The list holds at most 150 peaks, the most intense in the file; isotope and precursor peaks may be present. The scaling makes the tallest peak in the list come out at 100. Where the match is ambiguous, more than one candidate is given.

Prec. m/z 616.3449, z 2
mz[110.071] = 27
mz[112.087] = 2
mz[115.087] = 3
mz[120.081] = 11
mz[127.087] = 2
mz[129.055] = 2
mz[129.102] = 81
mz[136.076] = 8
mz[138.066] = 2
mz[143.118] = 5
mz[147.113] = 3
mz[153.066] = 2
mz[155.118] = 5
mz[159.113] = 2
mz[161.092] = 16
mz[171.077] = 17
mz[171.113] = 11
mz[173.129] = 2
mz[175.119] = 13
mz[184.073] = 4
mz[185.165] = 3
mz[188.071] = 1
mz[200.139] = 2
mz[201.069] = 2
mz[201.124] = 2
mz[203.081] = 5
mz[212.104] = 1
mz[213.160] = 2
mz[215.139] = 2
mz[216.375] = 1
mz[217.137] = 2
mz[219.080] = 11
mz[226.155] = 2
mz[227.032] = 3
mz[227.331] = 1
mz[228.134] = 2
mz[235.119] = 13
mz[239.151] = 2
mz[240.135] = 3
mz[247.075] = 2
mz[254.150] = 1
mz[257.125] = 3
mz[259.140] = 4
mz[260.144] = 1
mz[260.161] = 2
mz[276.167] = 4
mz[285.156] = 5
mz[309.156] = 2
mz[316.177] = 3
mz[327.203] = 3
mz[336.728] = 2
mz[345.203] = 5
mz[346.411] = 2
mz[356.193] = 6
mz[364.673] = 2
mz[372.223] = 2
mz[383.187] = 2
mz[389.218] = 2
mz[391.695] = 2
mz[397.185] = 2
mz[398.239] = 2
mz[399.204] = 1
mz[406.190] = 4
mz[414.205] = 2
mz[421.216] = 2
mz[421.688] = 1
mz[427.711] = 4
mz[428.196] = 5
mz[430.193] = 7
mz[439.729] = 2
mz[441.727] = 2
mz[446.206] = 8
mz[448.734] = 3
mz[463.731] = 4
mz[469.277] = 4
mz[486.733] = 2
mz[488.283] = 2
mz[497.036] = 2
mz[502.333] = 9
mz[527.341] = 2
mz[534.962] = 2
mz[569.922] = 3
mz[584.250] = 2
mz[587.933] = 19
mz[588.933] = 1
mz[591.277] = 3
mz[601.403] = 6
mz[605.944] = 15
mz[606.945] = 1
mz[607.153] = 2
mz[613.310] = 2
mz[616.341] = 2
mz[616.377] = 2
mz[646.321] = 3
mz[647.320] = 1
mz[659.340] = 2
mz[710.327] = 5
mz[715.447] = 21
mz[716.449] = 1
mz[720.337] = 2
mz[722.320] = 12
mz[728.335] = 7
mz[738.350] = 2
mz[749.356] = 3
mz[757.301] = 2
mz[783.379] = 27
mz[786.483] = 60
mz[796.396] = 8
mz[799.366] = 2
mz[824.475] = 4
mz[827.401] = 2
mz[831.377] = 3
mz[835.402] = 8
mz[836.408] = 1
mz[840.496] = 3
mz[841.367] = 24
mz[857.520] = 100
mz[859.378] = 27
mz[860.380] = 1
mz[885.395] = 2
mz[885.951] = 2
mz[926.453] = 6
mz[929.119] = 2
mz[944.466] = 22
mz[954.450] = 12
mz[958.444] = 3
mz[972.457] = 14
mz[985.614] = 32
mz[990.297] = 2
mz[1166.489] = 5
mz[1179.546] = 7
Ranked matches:
- DMKAANVLITR 99%
Molecular formula: C52H94N16O16S
Precursor mass error: -0.2 ppm
Matched intensity: 34%
Bond coverage: 8 of 10
Source protein: Cyclin-dependent kinase 9 (CDK9, P50750)
Protein positions: 149-159
Organism: Homo sapiens
Residues whose order the peaks leave open: D1-M2
Annotated peaks: 112.087 = imm. R-NH3, 175.119 = y1, 219.080 = a2, 247.075 = b2, 257.125 = AAN internal, 259.140 = y2-NH3, 260.144 = y2-NH3 M+1, 276.167 = y2, 285.156 = ANV internal, 327.203 = NVL internal, 356.193 = AANV internal, 372.223 = y3-NH3, 398.239 = ANVL internal, 428.196 = b4-H2O, 446.206 = b4, 502.333 = y4, 601.403 = y5, 616.341 = precursor++, 715.447 = y6, 716.449 = y6 M+1, 786.483 = y7, 840.496 = y8-NH3, 857.520 = y8, 985.614 = y9

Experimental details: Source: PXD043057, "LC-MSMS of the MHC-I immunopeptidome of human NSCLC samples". The sample material stems from Homo sapiens. Sample details: material: lung tumor tissue; clinical group: non-small cell lung carcinoma; extract: MHC class I immunoprecipitation (W6/32), eluted peptides. Note that the peptides were measured with no protease digestion. The experiment used orbitrap as its mass spectrometer.